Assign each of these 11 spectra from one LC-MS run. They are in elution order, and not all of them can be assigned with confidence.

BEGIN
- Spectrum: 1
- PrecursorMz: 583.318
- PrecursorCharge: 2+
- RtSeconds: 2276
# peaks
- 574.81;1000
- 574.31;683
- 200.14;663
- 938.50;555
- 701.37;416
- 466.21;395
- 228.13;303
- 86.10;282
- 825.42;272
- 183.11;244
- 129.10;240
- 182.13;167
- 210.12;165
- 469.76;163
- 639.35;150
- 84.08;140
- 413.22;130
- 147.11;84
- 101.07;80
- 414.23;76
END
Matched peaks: y1 = 147.11, y5 = 639.35, y7 = 825.42, y7++ = 413.22, y8 = 938.50, y8++ = 469.76, b2 = 228.13, y1-H2O = 129.10, b2-H2O = 210.12, a1 = 101.07, a2 = 200.14, parent-H2O++ = 574.31, parent-NH3++ = 574.81, imm. K-NH3 = 84.08, imm. L/I = 86.10
What it could be: {"QVLGEHVQQK": "strong, 90%"}
Intensity explained: 79% | Protein match: Alanine--tRNA ligase (alaS, Q88EI8) | Organism: Pseudomonas putida

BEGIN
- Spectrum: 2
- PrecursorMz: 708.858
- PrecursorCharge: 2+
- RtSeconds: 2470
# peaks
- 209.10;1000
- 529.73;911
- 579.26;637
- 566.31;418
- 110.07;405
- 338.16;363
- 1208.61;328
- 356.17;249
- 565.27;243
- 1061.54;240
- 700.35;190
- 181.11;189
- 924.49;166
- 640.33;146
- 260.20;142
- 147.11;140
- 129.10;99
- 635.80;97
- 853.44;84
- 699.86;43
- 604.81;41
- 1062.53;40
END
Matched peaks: y1 = 147.11, y2 = 260.20, y8 = 853.44, y9 = 924.49, y10 = 1061.54, y11 = 1208.61, y11++ = 604.81, y12++ = 640.33, b2 = 209.10, b3 = 356.17, b10++ = 529.73, b11++ = 579.26, b12++ = 635.80, y1-H2O = 129.10, b3-H2O = 338.16, a2 = 181.11, parent-H2O++ = 699.86, parent-NH3++ = 700.35, imm. H = 110.07
What it could be: {"HAFHAGNHADVLK": "very strong, 99%"}
Intensity explained: 89% | Protein match: Ribosomal RNA large subunit methyltransferase J (rlmJ, Q88D82) | Organism: Pseudomonas putida

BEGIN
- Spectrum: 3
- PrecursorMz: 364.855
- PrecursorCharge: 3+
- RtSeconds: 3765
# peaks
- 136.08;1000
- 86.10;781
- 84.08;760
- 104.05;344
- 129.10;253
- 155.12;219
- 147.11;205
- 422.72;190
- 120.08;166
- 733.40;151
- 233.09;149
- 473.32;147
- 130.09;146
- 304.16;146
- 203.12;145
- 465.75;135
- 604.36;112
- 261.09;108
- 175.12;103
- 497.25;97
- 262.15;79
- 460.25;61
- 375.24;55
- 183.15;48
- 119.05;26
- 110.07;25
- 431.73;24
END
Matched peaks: y1 = 147.11, y4 = 473.32, y5 = 604.36, y6 = 733.40, y7++ = 431.73, y8++ = 497.25, y1-H2O = 129.10, y1-NH3 = 130.09, y7-H2O++ = 422.72, a2 = 203.12, int. ME-CO = 233.09, int. ME = 261.09, imm. K-NH3 = 84.08, imm. L/I = 86.10, imm. M = 104.05
What it could be: {"VMEEMGLRK": "very strong, 99%"}
Intensity explained: 64% | Protein match: Large ribosomal subunit assembly factor BipA (typA, Q88CY5) | Organism: Pseudomonas putida

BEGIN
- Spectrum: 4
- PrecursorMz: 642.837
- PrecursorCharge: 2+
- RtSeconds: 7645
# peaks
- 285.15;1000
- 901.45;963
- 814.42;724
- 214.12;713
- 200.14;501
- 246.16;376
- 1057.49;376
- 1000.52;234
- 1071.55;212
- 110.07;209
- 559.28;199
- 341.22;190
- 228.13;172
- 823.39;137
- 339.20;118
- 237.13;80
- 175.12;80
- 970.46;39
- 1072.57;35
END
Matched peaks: y1 = 175.12, y2 = 246.16, y7 = 814.42, y8 = 901.45, y9 = 1000.52, y10 = 1071.55, b2 = 214.12, b3 = 285.15
What it could be: {"VNAVSPGWIDAR": "very strong, 99%"}
Intensity explained: 68% | Protein match: Enzyme (PP_2002, Q88LD3) | Organism: Pseudomonas putida

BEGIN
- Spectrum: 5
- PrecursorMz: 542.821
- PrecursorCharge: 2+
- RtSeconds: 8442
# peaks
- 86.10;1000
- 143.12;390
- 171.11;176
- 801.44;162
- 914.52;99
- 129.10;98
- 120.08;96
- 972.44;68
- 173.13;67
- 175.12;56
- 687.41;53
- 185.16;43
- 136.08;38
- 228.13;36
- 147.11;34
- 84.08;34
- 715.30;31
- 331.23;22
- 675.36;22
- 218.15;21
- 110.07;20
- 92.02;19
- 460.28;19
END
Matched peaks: y1 = 147.11, y2 = 218.15, y3 = 331.23, y4 = 460.28, y6 = 687.41, y7 = 801.44, y8 = 914.52, b2 = 171.11, y1-H2O = 129.10, a2 = 143.12, int. IN = 228.13, imm. K-NH3 = 84.08, imm. L/I = 86.10
What it could be: {"GIINNLELAK": "very strong, 99%"}
Intensity explained: 82% | Protein match: Uncharacterized protein (PP_5651, A0A140FWK1) | Organism: Pseudomonas putida

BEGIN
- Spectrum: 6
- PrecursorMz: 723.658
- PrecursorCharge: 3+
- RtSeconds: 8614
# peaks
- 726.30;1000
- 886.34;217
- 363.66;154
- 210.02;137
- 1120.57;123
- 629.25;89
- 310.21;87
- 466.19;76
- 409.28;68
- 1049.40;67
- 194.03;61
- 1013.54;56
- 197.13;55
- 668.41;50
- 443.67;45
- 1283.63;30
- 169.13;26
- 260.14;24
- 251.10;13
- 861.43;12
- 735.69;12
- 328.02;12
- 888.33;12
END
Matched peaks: y3 = 466.19, y4 = 629.25, y5 = 726.30, y5++ = 363.66, y6 = 886.34, y6++ = 443.67, y7 = 1049.40, b2 = 260.14, b6 = 668.41, b10 = 1120.57, b11 = 1283.63, int. PV-CO = 169.13, int. PV = 197.13, int. YS = 251.10, int. PVI = 310.21, int. PVIV = 409.28
What it could be: {"MKPVIVYSSDYC[+57.0215]PYC[+57.0215]MR": "strong, 90%"}
Intensity explained: 88% | Protein match: Glutaredoxin (grxC, Q88CX6) | Organism: Pseudomonas putida

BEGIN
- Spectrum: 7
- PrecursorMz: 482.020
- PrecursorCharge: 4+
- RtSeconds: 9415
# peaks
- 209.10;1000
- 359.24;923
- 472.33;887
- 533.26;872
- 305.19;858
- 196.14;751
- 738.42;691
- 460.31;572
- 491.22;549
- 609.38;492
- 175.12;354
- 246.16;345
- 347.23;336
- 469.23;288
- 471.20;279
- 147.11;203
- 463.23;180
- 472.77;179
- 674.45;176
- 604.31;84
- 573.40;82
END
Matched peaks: y1 = 147.11, y3 = 347.23, y4 = 460.31, y5 = 573.40, y6 = 674.45, b2 = 209.10, b4 = 471.20, b8++ = 469.23, b9++ = 533.26
What it could be: {"AHFDPNRVQVSTLLSIK": "very strong, 99%"}
Intensity explained: 38% | Protein match: Biotin synthase (bioB, Q88QX2) | Organism: Pseudomonas putida

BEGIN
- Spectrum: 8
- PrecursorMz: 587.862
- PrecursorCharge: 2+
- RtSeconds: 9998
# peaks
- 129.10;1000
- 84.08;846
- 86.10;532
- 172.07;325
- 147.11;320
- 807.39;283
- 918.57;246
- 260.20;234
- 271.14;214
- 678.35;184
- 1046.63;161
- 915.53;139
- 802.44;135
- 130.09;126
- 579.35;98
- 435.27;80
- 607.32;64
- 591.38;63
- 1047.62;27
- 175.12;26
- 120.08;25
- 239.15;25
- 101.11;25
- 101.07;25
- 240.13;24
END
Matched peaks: y1 = 147.11, y2 = 260.20, y5 = 591.38, y8 = 918.57, y9 = 1046.63, b7 = 802.44, b8 = 915.53, y1-H2O = 129.10, y1-NH3 = 130.09, b2-H2O = 239.15, b2-NH3 = 240.13, a1 = 101.11, parent-NH3++ = 579.35, imm. K-NH3 = 84.08, imm. L/I = 86.10, imm. Q = 101.07, imm. F = 120.08
What it could be: {"KQDVIFALLK": "very strong, 99%"}
Intensity explained: 77% | Protein match: Transcription termination factor Rho (rho, Q88CG7) | Organism: Pseudomonas putida
Probably mixed in: GNVVLEQNVEAGDIFR (3+, m/z 587.30): b2 = 172.07, y1 = 175.12, b3 = 271.14, y3 = 435.27, y5 = 607.32, y6 = 678.35, y7 = 807.39

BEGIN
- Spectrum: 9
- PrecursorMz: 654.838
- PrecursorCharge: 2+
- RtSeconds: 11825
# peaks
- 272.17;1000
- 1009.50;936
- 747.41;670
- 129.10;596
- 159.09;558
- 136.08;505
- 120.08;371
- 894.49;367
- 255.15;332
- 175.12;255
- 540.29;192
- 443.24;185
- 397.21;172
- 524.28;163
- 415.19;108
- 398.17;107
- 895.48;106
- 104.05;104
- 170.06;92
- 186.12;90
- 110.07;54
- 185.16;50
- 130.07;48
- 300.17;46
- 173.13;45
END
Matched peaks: y1 = 175.12, y6 = 747.41, y7 = 894.49, y8 = 1009.50, b2 = 300.17, b3 = 415.19, a2 = 272.17, imm. F = 120.08, imm. Y = 136.08, imm. W = 159.09
What it could be: {"WIDFPYQALR": "moderate, 75%", "WLDFPYQALR": "very weak, 10%"}

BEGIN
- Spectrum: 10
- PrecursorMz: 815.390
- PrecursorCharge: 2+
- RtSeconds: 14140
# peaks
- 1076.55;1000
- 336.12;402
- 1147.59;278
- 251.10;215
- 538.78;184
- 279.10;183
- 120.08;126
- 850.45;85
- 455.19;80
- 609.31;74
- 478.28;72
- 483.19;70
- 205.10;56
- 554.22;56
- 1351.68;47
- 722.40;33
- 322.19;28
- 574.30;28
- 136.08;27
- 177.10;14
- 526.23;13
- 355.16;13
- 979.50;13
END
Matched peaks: y2 = 322.19, y4 = 478.28, y5 = 609.31, y6 = 722.40, y7 = 850.45, y8 = 979.50, y9 = 1076.55, y9++ = 538.78, y10 = 1147.59, y10++ = 574.30, y12 = 1351.68, b2 = 279.10, b3 = 336.12, b4 = 483.19, b5 = 554.22, a2 = 251.10, a4 = 455.19, a5 = 526.23, int. GF-CO = 177.10, int. GF = 205.10, int. PEQ = 355.16, imm. F = 120.08, imm. Y = 136.08
What it could be: {"DYGFAPEQLMGVFR": "very strong, 99%"}
Intensity explained: 100% | Protein match: Membrane-bound lytic murein transglycosylase B (mltB, Q88DM0) | Organism: Pseudomonas putida

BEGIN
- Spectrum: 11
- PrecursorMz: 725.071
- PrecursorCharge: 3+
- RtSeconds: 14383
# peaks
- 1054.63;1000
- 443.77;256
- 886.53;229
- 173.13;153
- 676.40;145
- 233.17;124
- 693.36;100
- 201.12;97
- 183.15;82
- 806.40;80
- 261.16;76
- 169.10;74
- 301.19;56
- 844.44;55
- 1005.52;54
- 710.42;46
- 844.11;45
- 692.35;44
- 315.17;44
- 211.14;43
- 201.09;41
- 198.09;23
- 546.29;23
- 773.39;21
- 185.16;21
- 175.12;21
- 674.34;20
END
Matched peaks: y1 = 175.12, y6 = 676.40, y8 = 886.53, y8++ = 443.77, y10 = 1054.63, b2 = 201.12, b3 = 315.17, b6 = 692.35, b6-H2O = 674.34, b8-H2O = 844.44, a2 = 173.13, int. PA = 169.10, int. PL-CO = 183.15, int. PL = 211.14
What it could be: {"TVNMFVLGASVPAPLSITISR": "strong, 90%"}
Intensity explained: 76% | Protein match: DUF1795 domain-containing protein (PP_3107, Q88I92) | Organism: Pseudomonas putida

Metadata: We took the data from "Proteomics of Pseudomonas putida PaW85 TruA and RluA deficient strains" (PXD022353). organism=Pseudomonas putida KT2440. The sample: strain: PaW85 (KT2440 isogenic); material: whole cells; genotype: rluA deletion; medium: M9 glucose + casamino acids; time: mid-log phase. Enzyme used for proteolysis: trypsin. The measurements were made on LTQ Orbitrap XL.